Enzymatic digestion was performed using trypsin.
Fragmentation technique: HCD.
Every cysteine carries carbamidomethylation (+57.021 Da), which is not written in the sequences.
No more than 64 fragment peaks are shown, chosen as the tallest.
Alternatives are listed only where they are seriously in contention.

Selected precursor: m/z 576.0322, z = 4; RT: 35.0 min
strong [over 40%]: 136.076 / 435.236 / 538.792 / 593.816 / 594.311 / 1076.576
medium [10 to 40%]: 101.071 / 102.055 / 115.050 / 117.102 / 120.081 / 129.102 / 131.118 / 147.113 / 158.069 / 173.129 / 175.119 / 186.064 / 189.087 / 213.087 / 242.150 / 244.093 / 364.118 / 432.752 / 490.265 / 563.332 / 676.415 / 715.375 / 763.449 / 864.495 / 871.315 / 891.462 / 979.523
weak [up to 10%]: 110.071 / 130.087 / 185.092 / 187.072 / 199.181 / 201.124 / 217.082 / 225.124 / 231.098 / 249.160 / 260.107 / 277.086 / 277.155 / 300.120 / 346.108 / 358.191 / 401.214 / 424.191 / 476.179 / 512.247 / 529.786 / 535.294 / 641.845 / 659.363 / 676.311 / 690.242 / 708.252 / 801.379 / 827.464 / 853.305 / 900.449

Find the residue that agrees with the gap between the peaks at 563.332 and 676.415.
Spacing 113.083 -> leucine or isoleucine (L/I), residue mass 113.084.

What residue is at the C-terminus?
R, arginine.

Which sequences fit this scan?
GGETSEM(ox)YLIQPDTSIKPYR (prob. 0.99)

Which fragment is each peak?
- 175.119: y1 +R
- 435.236: y3 +PY
- 563.332: y4 +K
- 676.415: y5 +I
- 763.449: y6 +S
- 864.495: y7 +T
- 432.752: y7^2
- 979.523: y8 +D
- 490.265: y8^2
- 1076.576: y9 +P
- 538.792: y9^2
- 659.363: y11^2 +IQ
- 115.050: b2 +GG
- 244.093: b3 +E
- 708.252: b7
- 871.315: b8 +Y
- 529.786: y9-18^2
- 593.816: y10-18^2
- 594.311: y10-17^2
- 690.242: b7-18
- 853.305: b8-18
- 173.129: int(SI-28)
- 185.092: int(PD-28)
- 187.072: int(GE)
- 189.087: int(TS)
- 201.124: int(SI)
- 213.087: int(PD)
- 217.082: int(SE)
- 231.098: int(ET)
- 242.150: int(IQ)
- 249.160: int(YL-28)
- 277.086: int(EM(ox))
- 277.155: int(YL)
- 346.108: int(SEM(ox)-18)
- 364.118: int(SEM(ox))
- 424.191: int(M(ox)YL)
- 101.071: immonium Q
- 102.055: immonium E
- 136.076: immonium Y

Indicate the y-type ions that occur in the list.
y1, y3, y4, y5, y6, y7, y8, y9 and y11.

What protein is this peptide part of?
Fibrinogen beta chain (Fgb, Q8K0E8), residues 238 to 257.

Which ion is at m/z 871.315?
You are looking at b8 at m/z 871.315, which corresponds to the first 8 residues (GGETSEMY), charge 1+.